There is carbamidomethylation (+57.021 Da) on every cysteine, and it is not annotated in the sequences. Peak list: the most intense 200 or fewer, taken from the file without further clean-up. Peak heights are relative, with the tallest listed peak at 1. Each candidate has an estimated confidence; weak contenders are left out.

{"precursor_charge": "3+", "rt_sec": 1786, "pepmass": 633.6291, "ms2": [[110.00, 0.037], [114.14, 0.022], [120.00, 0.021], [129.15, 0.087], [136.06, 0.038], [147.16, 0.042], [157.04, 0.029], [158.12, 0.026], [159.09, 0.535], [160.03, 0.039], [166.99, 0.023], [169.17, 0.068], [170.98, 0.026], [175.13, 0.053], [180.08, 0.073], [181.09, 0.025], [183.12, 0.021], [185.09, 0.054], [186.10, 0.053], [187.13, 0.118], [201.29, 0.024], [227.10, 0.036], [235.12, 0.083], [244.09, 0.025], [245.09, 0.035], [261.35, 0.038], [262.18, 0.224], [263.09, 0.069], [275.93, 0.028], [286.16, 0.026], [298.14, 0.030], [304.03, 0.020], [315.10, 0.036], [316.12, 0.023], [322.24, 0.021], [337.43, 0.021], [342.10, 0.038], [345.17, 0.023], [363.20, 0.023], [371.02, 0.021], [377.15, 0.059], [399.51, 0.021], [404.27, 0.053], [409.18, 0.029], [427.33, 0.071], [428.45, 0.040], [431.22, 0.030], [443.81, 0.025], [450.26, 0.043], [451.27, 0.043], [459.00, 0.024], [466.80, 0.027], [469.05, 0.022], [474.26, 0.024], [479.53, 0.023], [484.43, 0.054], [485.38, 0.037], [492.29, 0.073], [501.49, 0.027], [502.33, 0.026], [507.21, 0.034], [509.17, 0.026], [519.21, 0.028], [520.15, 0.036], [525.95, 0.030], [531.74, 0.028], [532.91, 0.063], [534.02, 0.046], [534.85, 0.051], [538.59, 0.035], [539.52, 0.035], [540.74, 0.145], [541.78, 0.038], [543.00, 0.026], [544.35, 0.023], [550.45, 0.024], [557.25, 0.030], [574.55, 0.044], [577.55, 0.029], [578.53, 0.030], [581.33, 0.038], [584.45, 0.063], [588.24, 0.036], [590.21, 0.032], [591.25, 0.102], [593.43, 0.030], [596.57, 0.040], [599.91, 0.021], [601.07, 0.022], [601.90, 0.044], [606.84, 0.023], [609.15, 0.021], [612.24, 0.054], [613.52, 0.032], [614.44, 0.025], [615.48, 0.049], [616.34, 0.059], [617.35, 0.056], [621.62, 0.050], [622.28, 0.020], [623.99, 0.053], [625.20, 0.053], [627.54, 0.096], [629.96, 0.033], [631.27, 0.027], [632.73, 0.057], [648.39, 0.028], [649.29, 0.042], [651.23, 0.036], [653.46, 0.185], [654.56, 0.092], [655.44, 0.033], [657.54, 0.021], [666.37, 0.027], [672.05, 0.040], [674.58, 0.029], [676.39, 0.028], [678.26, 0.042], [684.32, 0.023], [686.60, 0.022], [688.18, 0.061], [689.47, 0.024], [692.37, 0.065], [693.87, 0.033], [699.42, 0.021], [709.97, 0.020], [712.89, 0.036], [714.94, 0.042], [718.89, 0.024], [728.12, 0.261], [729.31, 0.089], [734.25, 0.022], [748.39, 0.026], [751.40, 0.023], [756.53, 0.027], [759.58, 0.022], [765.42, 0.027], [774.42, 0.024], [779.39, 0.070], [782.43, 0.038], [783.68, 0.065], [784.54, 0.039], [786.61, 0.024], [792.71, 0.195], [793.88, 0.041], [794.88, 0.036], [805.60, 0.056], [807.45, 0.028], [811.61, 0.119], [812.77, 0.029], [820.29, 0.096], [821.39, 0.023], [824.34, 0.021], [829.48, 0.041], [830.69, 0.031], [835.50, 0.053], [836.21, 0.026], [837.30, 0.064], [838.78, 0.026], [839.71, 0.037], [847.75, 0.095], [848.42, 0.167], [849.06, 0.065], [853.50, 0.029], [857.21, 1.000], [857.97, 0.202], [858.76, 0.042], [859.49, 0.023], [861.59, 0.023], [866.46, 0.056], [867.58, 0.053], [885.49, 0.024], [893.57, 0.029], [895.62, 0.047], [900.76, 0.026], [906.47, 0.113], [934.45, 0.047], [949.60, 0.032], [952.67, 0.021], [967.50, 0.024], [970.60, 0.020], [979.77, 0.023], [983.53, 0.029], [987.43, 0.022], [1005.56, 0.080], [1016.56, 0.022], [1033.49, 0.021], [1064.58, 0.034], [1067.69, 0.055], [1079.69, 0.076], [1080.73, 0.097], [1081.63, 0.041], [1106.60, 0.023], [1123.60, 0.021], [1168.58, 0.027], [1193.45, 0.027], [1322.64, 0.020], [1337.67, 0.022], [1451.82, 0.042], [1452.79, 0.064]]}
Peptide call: SVEESRFPTSSTVDDSR (0.99)
Modifications: none; Molecular formula: C77H123N23O33; Theoretical neutral mass: 1897.8654 Da; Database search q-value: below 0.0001; Source protein: Clu domain-containing protein (TGME49_240380, S8F7I2); Protein positions: 3898-3914; Species: Toxoplasma gondii; Measured neutral mass: 1897.865 Da
Peak annotations:
175.13: y1 +R
262.18: y2 +S
377.15: y3 +D
492.29: y4 +D
591.25: y5 +V
692.37: y6 +T
779.39: y7 +S
866.46: y8 +S
967.50: y9 +T
1064.58: y10 +P
728.12: y13 2+ +SRF
792.71: y14 2+ +E
857.21: y15 2+ +E
906.47: y16 2+ +V
187.13: b2 +SV
835.50: b7
1033.49: b9 +PT
159.09: a2

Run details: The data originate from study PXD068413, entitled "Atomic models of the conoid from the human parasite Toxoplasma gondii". This sample is of Toxoplasma gondii origin. Enzyme: trypsin. The mass spectrometer used for acquisition was Orbitrap Eclipse. Fragment m/z values are accurate only to about 0.5.